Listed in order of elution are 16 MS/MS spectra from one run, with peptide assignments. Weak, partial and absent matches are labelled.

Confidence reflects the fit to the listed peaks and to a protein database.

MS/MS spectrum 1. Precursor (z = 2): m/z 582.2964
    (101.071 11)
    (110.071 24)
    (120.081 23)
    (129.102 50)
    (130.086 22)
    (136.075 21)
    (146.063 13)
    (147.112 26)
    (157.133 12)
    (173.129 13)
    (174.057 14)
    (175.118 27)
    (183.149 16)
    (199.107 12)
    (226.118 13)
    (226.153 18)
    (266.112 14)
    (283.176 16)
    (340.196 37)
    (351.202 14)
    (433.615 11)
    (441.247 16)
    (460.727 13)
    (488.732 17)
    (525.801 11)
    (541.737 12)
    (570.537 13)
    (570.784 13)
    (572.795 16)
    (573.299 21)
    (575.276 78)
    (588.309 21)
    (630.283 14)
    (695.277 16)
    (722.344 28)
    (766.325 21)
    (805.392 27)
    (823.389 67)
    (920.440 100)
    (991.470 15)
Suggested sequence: K[GG]PTFPESSR selected as M+1
Match probability: 0.99
Modified residues: a diglycine remnant of ubiquitin on K1
Formula: C50H79N15O17
Backbone bonds with an ion: 5 of 8
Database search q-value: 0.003
Fragment annotation: 120.081: imm. F, 175.118: y1, 199.107: int. PT, 340.196: b2, 441.247: b3, 460.727: y8++, 572.795: precursor-H2O++, 573.299: precursor-H2O++ isotope, 575.276: y5, 588.309: b4, 722.344: y6, 805.392: y7-H2O, 823.389: y7, 920.440: y8

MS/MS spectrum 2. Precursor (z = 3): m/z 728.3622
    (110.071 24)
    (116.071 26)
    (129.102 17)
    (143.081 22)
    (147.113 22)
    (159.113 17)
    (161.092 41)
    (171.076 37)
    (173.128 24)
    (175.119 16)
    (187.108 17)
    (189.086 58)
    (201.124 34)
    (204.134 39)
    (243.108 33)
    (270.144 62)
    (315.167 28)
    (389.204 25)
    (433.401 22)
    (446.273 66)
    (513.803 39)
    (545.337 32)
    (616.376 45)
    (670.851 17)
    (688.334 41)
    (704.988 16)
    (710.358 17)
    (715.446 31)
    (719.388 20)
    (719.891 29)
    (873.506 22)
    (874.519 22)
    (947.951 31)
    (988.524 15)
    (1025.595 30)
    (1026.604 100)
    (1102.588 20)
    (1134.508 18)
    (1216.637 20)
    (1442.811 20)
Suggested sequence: STVTSASTTENNDGTVAVK[GG]GK selected as M+2
Match probability: 0.98
Modified residues: a diglycine remnant of ubiquitin on K19
Formula: C87H149N27O38
Backbone bonds with an ion: 11 of 20
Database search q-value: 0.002
Fragment annotation: 129.102: y1-H2O, 147.113: y1, 161.092: a2, 171.076: b2-H2O, 173.128: int. TV-CO, 187.108: y2-NH3, 189.086: b2, 201.124: int. TV, 204.134: y2, 270.144: b3-H2O, 389.204: b4, 446.273: y3, 545.337: y4, 616.376: y5, 715.446: y6, 873.506: y8, 1102.588: y10, 1216.637: y11

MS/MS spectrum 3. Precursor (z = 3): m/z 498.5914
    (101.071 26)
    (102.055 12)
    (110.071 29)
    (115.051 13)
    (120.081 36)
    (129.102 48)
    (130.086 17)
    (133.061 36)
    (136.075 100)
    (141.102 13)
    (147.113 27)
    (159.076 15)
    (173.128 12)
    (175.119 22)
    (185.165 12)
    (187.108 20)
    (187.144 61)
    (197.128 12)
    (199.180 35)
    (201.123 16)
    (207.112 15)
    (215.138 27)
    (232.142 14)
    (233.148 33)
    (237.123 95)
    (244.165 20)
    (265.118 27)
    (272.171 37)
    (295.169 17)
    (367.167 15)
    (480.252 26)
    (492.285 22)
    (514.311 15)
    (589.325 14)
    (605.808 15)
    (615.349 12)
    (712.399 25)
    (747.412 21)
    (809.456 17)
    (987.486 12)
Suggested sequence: TYQIDSGDVK[GG]PR selected as M+1
Match probability: 0.50
Fragment annotation: 101.071: imm. Q, 136.075: imm. Y, 175.119: y1, 237.123: a2, 265.118: b2, 272.171: y2, 514.311: y3, 605.808: y10-H2O++, 987.486: y8

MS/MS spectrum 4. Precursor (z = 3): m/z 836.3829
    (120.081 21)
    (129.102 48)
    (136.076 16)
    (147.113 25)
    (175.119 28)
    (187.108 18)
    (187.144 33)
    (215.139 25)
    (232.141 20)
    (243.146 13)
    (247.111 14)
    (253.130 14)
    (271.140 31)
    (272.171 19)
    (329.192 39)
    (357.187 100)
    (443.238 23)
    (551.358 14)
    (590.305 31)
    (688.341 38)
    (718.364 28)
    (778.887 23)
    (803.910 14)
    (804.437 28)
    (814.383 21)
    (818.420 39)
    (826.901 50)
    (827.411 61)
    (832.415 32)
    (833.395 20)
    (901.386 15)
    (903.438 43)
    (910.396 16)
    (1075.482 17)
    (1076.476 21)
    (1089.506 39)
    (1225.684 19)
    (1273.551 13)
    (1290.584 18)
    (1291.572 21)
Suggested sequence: NK[GG]PSFPNSTESNGEANQFNGPR selected as M+1
Match probability: 0.60
Lower-ranked matches: NK[GG]PSFPNSTESN[Deamidated]GEANQFNGPR, 0.25; NK[GG]PSFPN[Deamidated]STESNGEANQFNGPR, 0.10
Either deamidation, or the instrument picked a heavier isotope.
Fragment annotation (top candidate): 120.081: imm. F, 175.119: y1, 271.140: b4++, 272.171: y2, 329.192: y3, 357.187: b2, 443.238: y4, 590.305: y5, 688.341: b5, 718.364: y6, 832.415: y7, 901.386: y17-NH3++, 903.438: y8, 1075.482: y20++, 1089.506: y10, 1273.551: y12-NH3, 1290.584: y12

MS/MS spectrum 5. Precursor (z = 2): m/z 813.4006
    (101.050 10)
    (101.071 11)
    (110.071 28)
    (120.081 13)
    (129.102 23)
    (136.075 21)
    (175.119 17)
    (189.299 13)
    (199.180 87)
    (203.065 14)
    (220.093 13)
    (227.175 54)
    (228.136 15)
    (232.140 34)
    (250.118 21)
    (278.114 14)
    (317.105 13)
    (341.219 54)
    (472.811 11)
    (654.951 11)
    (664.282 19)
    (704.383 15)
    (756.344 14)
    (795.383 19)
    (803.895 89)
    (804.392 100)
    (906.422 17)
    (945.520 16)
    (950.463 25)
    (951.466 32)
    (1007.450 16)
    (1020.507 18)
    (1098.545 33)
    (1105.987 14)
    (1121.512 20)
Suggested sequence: LLNYNTLEK[GG]SDNS selected as M+1
Match probability: 0.98
Modified residues: a diglycine remnant of ubiquitin on K9
Formula: C68H109N19O27
Backbone bonds with an ion: 8 of 12
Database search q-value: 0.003
Organism: Arabidopsis thaliana
Fragment annotation: 136.075: imm. Y, 199.180: a2, 203.065: y2-NH3, 220.093: y2, 227.175: b2, 228.136: int. LN, 250.118: int. NY-CO, 278.114: int. NY, 317.105: y3-H2O, 341.219: b3, 664.282: y5, 756.344: y12++, 803.895: precursor-H2O++, 804.392: precursor-NH3++, 906.422: y7, 1007.450: y8, 1121.512: y9

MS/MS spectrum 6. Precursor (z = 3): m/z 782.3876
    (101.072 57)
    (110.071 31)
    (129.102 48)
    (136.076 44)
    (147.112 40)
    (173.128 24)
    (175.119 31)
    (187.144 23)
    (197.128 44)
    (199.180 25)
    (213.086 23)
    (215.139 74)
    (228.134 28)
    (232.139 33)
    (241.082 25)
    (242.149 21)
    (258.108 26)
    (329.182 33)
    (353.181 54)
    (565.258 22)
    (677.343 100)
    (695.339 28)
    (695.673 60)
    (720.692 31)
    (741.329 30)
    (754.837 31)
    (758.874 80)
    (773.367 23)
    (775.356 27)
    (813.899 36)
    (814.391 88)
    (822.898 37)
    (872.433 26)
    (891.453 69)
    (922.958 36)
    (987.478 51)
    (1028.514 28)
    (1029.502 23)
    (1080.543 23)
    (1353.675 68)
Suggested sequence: ELQETVQYPVEHPEK[GG]FEK selected as M+1
Match probability: 0.98
Modified residues: a diglycine remnant of ubiquitin on K15
Formula: C105H158N26O35
Backbone bonds with an ion: 9 of 17
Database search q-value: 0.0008
Fragment annotation: 101.072: imm. Q, 110.071: imm. H, 129.102: y1-H2O, 136.076: imm. Y, 147.112: y1, 197.128: int. PV, 215.139: a2, 228.134: int. VQ, 242.149: int. LQ, 258.108: int. QE, 329.182: int. TVQ, 353.181: b3-H2O, 677.343: y10++, 758.874: y11++, 813.899: y12-H2O++, 814.391: y12-NH3++, 822.898: y12++, 872.433: y13++, 891.453: y6, 922.958: y14++, 987.478: y15++, 1028.514: y7, 1353.675: y10

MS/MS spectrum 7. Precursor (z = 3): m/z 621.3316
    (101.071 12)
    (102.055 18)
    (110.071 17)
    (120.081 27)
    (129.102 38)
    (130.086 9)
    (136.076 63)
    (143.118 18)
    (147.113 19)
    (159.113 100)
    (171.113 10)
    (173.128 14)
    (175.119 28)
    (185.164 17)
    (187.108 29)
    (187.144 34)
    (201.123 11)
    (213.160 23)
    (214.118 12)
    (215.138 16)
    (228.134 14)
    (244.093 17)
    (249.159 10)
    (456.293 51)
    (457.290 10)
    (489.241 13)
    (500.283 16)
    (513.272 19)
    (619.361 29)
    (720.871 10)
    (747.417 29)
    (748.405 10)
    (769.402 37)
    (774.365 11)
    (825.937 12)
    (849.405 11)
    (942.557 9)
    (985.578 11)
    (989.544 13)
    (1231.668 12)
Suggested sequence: SVNETVELK[GG]QYPALR selected as M+1
Match probability: 0.95
Modified residues: a diglycine remnant of ubiquitin on K9
Formula: C81H133N23O27
Backbone bonds with an ion: 7 of 14
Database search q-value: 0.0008
Fragment annotation: 101.071: imm. Q, 102.055: imm. E, 136.076: imm. Y, 159.113: a2, 173.128: int. TV-CO, 175.119: y1, 187.108: b2, 201.123: int. TV, 214.118: int. VN, 244.093: int. NE, 456.293: y4, 619.361: y5, 747.417: y6, 989.544: y7, 1231.668: y9

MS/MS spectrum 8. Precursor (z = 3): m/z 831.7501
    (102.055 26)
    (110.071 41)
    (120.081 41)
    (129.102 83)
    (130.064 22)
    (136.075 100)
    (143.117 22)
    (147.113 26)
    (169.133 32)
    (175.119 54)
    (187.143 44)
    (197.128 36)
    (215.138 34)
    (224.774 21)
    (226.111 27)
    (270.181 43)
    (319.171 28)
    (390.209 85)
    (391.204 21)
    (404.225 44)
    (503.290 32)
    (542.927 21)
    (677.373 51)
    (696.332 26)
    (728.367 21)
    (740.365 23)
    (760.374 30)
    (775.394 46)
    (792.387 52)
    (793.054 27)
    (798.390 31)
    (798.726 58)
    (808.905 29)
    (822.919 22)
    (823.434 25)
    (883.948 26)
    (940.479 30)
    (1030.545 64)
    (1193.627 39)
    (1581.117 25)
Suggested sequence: VPEDATLLYETQDK[GG]NSAIAGSR selected as M+1
Match probability: 0.90
Modified residues: a diglycine remnant of ubiquitin on K14
Formula: C105H170N30O40
Backbone bonds with an ion: 9 of 21
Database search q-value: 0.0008
Organism: Arabidopsis thaliana
Fragment annotation: 102.055: imm. E, 136.075: imm. Y, 169.133: a2, 175.119: y1, 197.128: b2, 319.171: y3, 390.209: y4, 503.290: y5, 775.394: y8, 798.390: y21+++, 798.726: y21+++ isotope, 883.948: y15++, 940.479: y16++

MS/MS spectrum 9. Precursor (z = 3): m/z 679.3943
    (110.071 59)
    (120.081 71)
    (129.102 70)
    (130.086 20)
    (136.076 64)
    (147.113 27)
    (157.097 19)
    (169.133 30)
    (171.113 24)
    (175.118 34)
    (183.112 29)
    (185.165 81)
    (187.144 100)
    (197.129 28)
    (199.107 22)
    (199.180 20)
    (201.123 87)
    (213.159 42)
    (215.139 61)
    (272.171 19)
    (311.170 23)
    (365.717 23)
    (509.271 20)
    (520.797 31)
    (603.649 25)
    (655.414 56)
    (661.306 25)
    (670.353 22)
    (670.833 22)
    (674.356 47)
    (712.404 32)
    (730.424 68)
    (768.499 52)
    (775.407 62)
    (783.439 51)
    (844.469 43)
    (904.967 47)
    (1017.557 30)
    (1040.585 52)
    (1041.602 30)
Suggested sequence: VLPSK[GG]TAIAPVNPTFLPR selected as M+1
Match probability: 0.90
Modified residues: a diglycine remnant of ubiquitin on K5
Formula: C94H155N25O25
Backbone bonds with an ion: 6 of 17
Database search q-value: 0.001
Fragment annotation: 120.081: imm. F, 175.118: y1, 185.165: a2, 213.159: b2, 272.171: y2, 311.170: int. PVN, 365.717: y6++, 509.271: int. PVNPT, 520.797: y9++, 730.424: y6, 844.469: y7, 1040.585: y9

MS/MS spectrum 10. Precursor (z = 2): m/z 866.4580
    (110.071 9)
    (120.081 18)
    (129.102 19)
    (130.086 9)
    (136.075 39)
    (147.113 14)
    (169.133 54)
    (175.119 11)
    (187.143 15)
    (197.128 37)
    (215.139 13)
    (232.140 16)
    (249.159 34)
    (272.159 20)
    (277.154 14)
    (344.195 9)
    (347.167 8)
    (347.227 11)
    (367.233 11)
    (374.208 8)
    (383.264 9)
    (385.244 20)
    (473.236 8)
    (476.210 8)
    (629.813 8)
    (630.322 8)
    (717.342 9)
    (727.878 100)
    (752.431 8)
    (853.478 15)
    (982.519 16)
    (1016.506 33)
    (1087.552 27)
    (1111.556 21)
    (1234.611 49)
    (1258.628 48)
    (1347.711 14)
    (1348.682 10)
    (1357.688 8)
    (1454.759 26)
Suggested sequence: YLPVFEETYK[GG]SLK selected as M+1
Match probability: 0.99
Modified residues: a diglycine remnant of ubiquitin on K10
Formula: C82H123N17O24
Backbone bonds with an ion: 9 of 12
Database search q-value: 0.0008
Fragment annotation: 120.081: imm. F, 129.102: y1-H2O, 130.086: y1-NH3, 136.075: imm. Y, 147.113: y1, 169.133: int. PV-CO, 197.128: int. PV, 249.159: a2, 277.154: b2, 344.195: int. PVF, 347.227: y3, 374.208: b3, 473.236: int. PVFE, 629.813: y9++, 727.878: y11++, 752.431: y5, 853.478: y6, 982.519: y7, 1111.556: y8, 1258.628: y9, 1357.688: y10, 1454.759: y11

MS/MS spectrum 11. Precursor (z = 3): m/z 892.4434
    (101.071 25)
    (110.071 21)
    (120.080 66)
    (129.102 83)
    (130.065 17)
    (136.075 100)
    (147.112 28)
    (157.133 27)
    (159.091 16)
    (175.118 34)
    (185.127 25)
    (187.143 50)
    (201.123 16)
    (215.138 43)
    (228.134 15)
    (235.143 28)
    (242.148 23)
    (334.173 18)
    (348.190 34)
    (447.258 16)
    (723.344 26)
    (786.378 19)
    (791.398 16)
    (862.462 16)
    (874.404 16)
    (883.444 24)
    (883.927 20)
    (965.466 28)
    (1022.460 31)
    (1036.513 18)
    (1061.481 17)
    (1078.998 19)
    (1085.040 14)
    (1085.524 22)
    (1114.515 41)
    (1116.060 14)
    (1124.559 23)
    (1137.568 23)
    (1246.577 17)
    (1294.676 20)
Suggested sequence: LAYVALDYEQELETAK[GG]SSSSVEK selected as M+1
Match probability: 0.90
Modified residues: a diglycine remnant of ubiquitin on K16
Formula: C116H184N28O44
Backbone bonds with an ion: 10 of 22
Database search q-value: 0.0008
Organism: Arabidopsis thaliana
Fragment annotation: 101.071: imm. Q, 129.102: y1-H2O, 130.065: y2-NH3++, 136.075: imm. Y, 147.112: y1, 157.133: a2, 185.127: b2, 334.173: int. AYV, 348.190: b3, 447.258: b4, 723.344: y7, 874.404: y15-H2O++, 965.466: y8, 1022.460: y17++, 1036.513: y9, 1078.998: y18++, 1114.515: y19++, 1137.568: y10

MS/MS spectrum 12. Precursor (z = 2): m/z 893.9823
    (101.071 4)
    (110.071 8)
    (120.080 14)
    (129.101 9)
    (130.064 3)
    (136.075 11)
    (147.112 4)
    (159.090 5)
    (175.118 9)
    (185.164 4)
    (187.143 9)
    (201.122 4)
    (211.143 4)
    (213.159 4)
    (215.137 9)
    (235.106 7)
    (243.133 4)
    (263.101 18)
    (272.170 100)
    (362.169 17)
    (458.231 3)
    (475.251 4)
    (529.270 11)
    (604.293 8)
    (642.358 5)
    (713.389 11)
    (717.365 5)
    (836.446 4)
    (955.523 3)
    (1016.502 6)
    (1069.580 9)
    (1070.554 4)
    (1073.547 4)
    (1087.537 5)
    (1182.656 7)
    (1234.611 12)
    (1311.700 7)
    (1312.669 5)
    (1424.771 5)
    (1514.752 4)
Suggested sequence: DFVLELNK[GG]ALAADPR selected as M+1
Match probability: 0.99
Modified residues: a diglycine remnant of ubiquitin on K8
Formula: C79H128N22O25
Backbone bonds with an ion: 12 of 14
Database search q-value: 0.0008
Organism: Arabidopsis thaliana
Fragment annotation: 120.080: imm. F, 175.118: y1, 185.164: int. VL-CO, 213.159: int. VL, 215.137: int. LE-CO, 235.106: a2, 243.133: int. LE, 263.101: b2, 272.170: y2, 362.169: b3, 458.231: y4, 475.251: b4, 529.270: y5, 604.293: b5, 642.358: y6, 713.389: y7, 955.523: y8, 1069.580: y9, 1073.547: b8, 1182.656: y10, 1311.700: y11, 1424.771: y12

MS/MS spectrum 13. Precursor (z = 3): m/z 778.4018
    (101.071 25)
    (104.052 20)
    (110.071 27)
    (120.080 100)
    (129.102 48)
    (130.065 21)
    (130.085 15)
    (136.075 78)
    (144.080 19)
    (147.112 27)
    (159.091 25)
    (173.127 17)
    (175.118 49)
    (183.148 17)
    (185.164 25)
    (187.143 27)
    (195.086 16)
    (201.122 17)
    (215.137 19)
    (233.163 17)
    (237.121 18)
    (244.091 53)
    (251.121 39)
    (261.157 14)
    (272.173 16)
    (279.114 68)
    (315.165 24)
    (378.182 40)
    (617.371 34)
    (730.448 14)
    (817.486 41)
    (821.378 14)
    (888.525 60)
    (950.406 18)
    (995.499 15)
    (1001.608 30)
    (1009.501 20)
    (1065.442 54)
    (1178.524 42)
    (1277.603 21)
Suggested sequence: AGDVDGASDVDGASILASLSK[GG]LR selected as M+2
Match probability: 0.90
Modified residues: a diglycine remnant of ubiquitin on K21
Formula: C96H163N29O38
Backbone bonds with an ion: 7 of 22
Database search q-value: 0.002
Fragment annotation: 101.071: a2, 175.118: y1, 244.091: b3, 617.371: y4, 730.448: y5, 817.486: y6, 888.525: y7, 1001.608: y8

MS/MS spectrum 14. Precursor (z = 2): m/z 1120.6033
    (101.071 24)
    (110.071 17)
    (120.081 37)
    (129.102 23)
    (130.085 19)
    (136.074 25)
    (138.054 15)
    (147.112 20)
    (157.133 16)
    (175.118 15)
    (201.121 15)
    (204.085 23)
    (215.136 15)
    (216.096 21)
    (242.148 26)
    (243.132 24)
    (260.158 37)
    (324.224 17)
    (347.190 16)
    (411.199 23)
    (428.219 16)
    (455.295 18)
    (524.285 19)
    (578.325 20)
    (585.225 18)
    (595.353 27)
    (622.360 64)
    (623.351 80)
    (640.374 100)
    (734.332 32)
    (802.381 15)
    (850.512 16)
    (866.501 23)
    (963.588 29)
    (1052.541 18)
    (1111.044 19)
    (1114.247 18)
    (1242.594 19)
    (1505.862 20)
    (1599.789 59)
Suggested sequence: QGK[GG]LVPLLTEAGAIADNSSQL selected as M+1
Match probability: 0.90
Modified residues: a diglycine remnant of ubiquitin on K3
Formula: C96H163N27O34
Backbone bonds with an ion: 7 of 20
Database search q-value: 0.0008
Fragment annotation: 101.071: a1, 215.136: int. LT, 216.096: int. SQ, 242.148: y2-H2O, 243.132: y2-NH3, 260.158: y2, 324.224: int. PLL, 347.190: y3, 411.199: b3-NH3, 428.219: b3, 455.295: int. K[GG]LV, 524.285: b4-NH3, 622.360: b5-H2O, 623.351: b5-NH3, 640.374: b5, 734.332: y7, 850.512: b7, 963.588: b8, 1505.862: b14

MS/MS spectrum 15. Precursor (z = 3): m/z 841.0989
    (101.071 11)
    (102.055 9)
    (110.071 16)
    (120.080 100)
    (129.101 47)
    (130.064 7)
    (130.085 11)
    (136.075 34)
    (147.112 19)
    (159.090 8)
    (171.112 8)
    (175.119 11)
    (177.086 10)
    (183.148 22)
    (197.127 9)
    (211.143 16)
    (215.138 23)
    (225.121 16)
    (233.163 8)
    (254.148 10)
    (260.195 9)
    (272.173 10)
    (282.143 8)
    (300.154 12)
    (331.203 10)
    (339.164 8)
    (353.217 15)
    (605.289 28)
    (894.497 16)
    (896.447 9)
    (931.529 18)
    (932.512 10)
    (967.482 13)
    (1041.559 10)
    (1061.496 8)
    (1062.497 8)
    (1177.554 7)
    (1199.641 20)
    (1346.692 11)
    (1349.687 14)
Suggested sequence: TPAEFASVGSNIFGTFGTFLK[GG]SK selected as M+1
Match probability: 0.70
Lower-ranked matches: TPAEFASVGSNIFGTFGTFLKSK[GG] selected as M+1, 0.15
Too few site-determining ions to place the modification firmly.
Organism: Arabidopsis thaliana
Fragment annotation (top candidate): 102.055: imm. E, 120.080: imm. F, 129.101: y1-H2O, 130.085: y1-NH3, 147.112: y1, 171.112: a2, 894.497: y7, 1041.559: y8, 1061.496: b11, 1062.497: b11 isotope, 1199.641: y10, 1346.692: y11

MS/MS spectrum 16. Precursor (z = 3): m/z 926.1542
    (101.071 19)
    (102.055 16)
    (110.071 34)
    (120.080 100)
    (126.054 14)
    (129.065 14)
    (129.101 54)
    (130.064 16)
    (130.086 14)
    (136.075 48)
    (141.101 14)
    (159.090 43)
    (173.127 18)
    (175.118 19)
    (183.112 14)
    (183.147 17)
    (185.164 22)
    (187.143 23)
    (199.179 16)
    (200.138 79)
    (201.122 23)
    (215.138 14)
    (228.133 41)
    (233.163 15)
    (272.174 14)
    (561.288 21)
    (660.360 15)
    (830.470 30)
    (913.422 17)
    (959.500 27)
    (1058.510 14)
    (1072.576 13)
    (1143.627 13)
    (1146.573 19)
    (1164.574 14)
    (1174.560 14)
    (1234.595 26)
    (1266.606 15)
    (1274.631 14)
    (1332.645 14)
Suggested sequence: NIWANDFAASLSTLQALEGIVGK[GG]DK selected as M+1
Match probability: 0.55
Lower-ranked matches: NIWANDFAASLSTLQALEGIVGKDK[GG] selected as M+1, 0.35
Too few site-determining ions to place the modification firmly.
Fragment annotation (top candidate): 101.071: imm. Q, 102.055: imm. E, 120.080: imm. F, 129.101: y1-H2O, 130.086: y1-NH3, 159.090: imm. W, 173.127: int. SL-CO, 183.112: int. SL-H2O, 187.143: int. TL-CO, 200.138: a2, 201.122: int. SL, 215.138: int. TL, 228.133: b2, 561.288: y4, 660.360: y5, 830.470: y7, 959.500: y8, 1072.576: y9, 1143.627: y10, 1274.631: y23++

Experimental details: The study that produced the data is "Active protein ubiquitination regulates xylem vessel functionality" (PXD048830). Taxon: Arabidopsis thaliana. Urea lysis, filter-aided trypsin digestion, K-ε-GG immunoaffinity enrichment of ubiquitinated peptides, label-free; EASY-nLC 1200 C18 115 min gradient, Q Exactive Plus, data-dependent TOP15. The sample: material: seedling; treatment: dexamethasone (DEX); dose: 10 uM; time: 6 h; medium: Murashige and Skoog medium; extract: ubiquitin remnant (K-ε-GG) peptide immunoprecipitation. Protease used: trypsin. Fragmentation by HCD; spectra measured on Q Exactive Plus.